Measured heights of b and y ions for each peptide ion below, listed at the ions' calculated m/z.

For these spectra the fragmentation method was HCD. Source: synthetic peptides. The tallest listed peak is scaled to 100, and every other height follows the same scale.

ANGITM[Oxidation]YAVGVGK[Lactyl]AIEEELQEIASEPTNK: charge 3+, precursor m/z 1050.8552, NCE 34
[
1150.556   100 [b(12)+]
1421.709   34 [b(14)+]
1350.672   30 [b(13)+]
859.452   23 [y(8)+]
988.495   22 [y(9)+]
746.368   22 [y(7)+]
147.113   20 [y(1)+]
]

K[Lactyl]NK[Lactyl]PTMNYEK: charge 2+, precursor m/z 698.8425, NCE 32
[
882.403   100 [y(7)+]
515.282   58 [b(3)+]
315.166   43 [b(2)+]
1082.519   26 [y(8)+]
147.113   23 [y(1)+]
439.219   18 [y(3)+]
1196.562   16 [y(9)+]
553.262   13 [y(4)+]
785.350   8 [y(6)+]
684.302   8 [y(5)+]
276.155   6 [y(2)+]
541.763   3 [y(8)++]
844.423   3 [b(6)+]
393.179   2 [y(6)++]
958.466   2 [b(7)+]
479.737   1 [b(7)++]
441.705   1 [y(7)++]
1250.572   1 [b(9)+]
]

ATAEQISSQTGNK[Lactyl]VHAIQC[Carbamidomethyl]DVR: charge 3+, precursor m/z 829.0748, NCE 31
[
274.187   100 [y(2)+]
175.119   34 [y(1)+]
173.092   33 [b(2)+]
373.172   33 [b(4)+]
501.230   29 [b(5)+]
614.314   15 [b(6)+]
734.870   9 [y(12)++]
1468.733   8 [y(12)+]
788.378   6 [b(8)+]
389.214   6 [y(3)+]
861.425   4 [y(7)+]
785.394   3 [y(13)++]
790.388   3 [y(6)+]
916.437   2 [b(9)+]
1157.066   1 [y(20)++]
549.245   1 [y(4)+]
1156.053   1 [b(21)++]
998.484   1 [y(8)+]
1487.734   1 [b(14)+]
1388.665   1 [b(13)+]
1017.485   1 [b(10)+]
936.455   1 [y(16)++]
701.346   1 [b(7)+]
1188.549   1 [b(12)+]
]

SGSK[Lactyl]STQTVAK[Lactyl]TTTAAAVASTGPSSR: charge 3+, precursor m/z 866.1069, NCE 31
[
762.374   100 [y(8)+]
691.337   91 [y(7)+]
503.257   89 [y(5)+]
861.442   83 [y(9)+]
932.480   65 [y(10)+]
1003.517   57 [y(11)+]
446.236   46 [y(4)+]
849.395   43 [b(8)+]
604.305   40 [y(6)+]
1074.554   32 [y(12)+]
1019.500   26 [b(10)+]
1175.601   23 [y(13)+]
610.312   21 [b(11)++]
948.463   14 [b(9)+]
660.836   14 [b(12)++]
432.209   14 [b(4)+]
175.119   14 [y(1)+]
349.183   13 [y(3)+]
519.241   12 [b(5)+]
748.347   12 [b(7)+]
832.921   12 [b(16)++]
1219.616   8 [b(11)+]
1276.649   7 [y(14)+]
620.289   7 [b(6)+]
1039.540   5 [y(21)++]
868.439   5 [b(17)++]
145.061   5 [b(2)+]
824.929   5 [y(17)++]
425.201   4 [b(8)++]
262.151   4 [y(2)+]
510.254   3 [b(10)++]
711.360   3 [b(13)++]
1421.712   2 [b(13)+]
797.402   2 [b(15)++]
1577.813   2 [y(16)+]
1377.697   1 [y(15)+]
346.172   1 [y(7)++]
260.124   1 [b(5)++]
1320.664   1 [b(12)+]
1648.850   1 [y(17)+]
232.093   1 [b(3)+]
302.656   1 [y(6)++]
502.262   1 [y(11)++]
]

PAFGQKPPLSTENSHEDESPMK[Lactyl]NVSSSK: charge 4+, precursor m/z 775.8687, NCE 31
[
169.097   100 [b(2)+]
525.268   58 [y(9)++]
1049.530   48 [y(9)+]
1236.563   46 [y(22)++]
621.320   33 [y(6)+]
629.341   33 [b(6)+]
408.209   32 [y(4)+]
316.166   24 [b(3)+]
1026.469   23 [b(19)++]
824.711   23 [y(22)+++]
978.126   21 [y(26)+++]
234.145   20 [y(2)+]
1082.969   19 [y(19)++]
321.177   18 [y(3)+]
147.113   16 [y(1)+]
684.648   16 [b(19)+++]
1001.805   16 [y(27)+++]
1188.037   14 [y(21)++]
821.436   14 [y(7)+]
726.393   13 [b(7)+]
612.623   13 [b(17)+++]
1136.562   12 [y(10)+]
507.277   12 [y(5)+]
363.700   11 [b(7)++]
1140.516   11 [b(21)++]
501.246   10 [b(5)+]
655.638   10 [b(18)+++]
982.953   10 [b(18)++]
823.870   9 [y(14)++]
1265.604   9 [y(11)+]
412.227   8 [b(8)++]
929.103   8 [y(25)+++]
1380.631   8 [y(12)+]
860.918   7 [b(16)++]
574.281   7 [b(16)+++]
952.477   7 [y(8)+]
411.222   6 [y(7)++]
693.304   6 [y(18)+++]
827.385   6 [b(22)+++]
1039.453   6 [y(18)++]
627.330   6 [b(12)++]
468.769   5 [b(9)++]
796.397   5 [b(15)++]
867.386   5 [y(15)++]
918.432   5 [b(17)++]
568.784   5 [y(10)++]
1074.995   4 [b(20)++]
531.267   4 [b(15)+++]
727.867   4 [b(14)++]
927.433   3 [b(25)+++]
512.285   2 [b(10)++]
1509.674   2 [y(13)+]
1139.511   2 [y(20)++]
161.092   2 [y(3)++]
936.530   2 [b(9)+]
823.446   2 [b(8)+]
716.999   1 [b(20)+++]
956.443   1 [b(26)+++]
924.407   1 [y(16)++]
1240.574   1 [b(22)++]
1253.652   1 [b(12)+]
985.454   1 [b(27)+++]
988.929   1 [y(17)++]
1023.562   1 [b(10)+]
]

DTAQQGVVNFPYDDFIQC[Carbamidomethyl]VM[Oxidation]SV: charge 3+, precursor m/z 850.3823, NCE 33
[
205.118   100 [y(2)+]
352.154   92 [y(3)+]
700.326   74 [b(7)+]
1060.506   71 [b(10)+]
601.258   45 [b(6)+]
217.082   41 [b(2)+]
799.394   39 [b(8)+]
544.236   36 [b(5)+]
416.178   34 [b(4)+]
913.437   30 [b(9)+]
118.086   21 [y(1)+]
288.119   18 [b(3)+]
451.222   13 [y(4)+]
1550.676   4 [b(14)+]
1697.744   4 [b(15)+]
]

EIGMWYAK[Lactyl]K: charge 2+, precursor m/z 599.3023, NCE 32
[
955.471   100 [y(7)+]
581.329   94 [y(4)+]
767.409   86 [y(5)+]
418.266   63 [y(3)+]
347.229   63 [y(2)+]
147.113   46 [y(1)+]
300.155   29 [b(3)+]
243.134   18 [b(2)+]
384.208   14 [y(5)++]
898.449   9 [y(6)+]
1051.492   2 [b(8)+]
1068.555   1 [y(8)+]
617.275   1 [b(5)+]
291.168   1 [y(4)++]
]